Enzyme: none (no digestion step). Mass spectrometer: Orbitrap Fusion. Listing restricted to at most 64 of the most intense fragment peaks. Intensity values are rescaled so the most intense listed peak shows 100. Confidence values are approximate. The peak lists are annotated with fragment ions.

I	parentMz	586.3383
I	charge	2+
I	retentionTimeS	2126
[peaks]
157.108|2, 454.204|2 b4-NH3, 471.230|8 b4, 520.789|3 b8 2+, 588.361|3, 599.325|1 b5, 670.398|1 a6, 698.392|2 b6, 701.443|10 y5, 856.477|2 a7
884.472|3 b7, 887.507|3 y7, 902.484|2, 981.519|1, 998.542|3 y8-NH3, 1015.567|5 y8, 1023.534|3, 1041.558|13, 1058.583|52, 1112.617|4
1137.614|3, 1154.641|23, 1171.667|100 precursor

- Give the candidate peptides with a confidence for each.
  RQADKVWRL
Confidence: near certain, 99%